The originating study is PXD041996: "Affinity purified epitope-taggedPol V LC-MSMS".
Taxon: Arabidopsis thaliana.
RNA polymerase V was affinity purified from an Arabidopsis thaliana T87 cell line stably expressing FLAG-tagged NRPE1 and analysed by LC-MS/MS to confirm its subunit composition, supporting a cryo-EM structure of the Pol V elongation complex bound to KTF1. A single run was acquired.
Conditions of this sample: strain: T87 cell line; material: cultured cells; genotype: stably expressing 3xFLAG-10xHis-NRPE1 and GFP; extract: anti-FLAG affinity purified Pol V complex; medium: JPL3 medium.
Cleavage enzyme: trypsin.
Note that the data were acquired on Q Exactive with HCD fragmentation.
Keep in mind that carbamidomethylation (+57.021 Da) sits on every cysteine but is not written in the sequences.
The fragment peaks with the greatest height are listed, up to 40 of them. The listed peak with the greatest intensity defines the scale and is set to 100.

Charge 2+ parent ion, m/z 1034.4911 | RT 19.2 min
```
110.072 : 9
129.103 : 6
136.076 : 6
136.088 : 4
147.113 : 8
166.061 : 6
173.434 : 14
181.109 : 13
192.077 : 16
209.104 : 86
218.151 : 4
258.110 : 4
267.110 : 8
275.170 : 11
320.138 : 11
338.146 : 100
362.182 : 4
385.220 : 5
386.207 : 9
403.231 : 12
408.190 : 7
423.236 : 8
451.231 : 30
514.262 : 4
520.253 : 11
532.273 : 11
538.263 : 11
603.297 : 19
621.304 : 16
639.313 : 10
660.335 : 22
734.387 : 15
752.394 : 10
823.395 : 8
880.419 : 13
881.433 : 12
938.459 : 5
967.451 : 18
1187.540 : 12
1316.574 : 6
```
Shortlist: {"AHELSTIEGYSGYGAEQGAK": "very strong, 99%"}
Formula: C89H134N24O33
Error: +6.3 ppm
Bonds covered: 17 of 19
Protein: LL-diaminopimelate aminotransferase, chloroplastic (DAP, Q93ZN9)
Order not shown by the fragments: A1-H2, G14-A15
Fragment annotation:
mz,ion
338.146,b3
209.104,b2
451.231,b4
660.335,y7
967.451,y10
621.304,b6-H2O
734.387,b7-H2O
181.109,a2
880.419,y9
403.231,y4
1187.540,y12
881.433,b8
275.170,y3
538.263,b5
320.138,b3-H2O
520.253,b5-H2O
532.273,y5
639.313,b6
752.394,b7
110.072,imm. H
386.207,y4-NH3
423.236,a4
147.113,y1
823.395,y8
267.110,internal HE
136.076,imm. Y
1316.574,y13
129.103,y1-H2O
938.459,b9
385.220,y4-H2O
218.151,y2
514.262,y5-H2O
258.110,internal EQ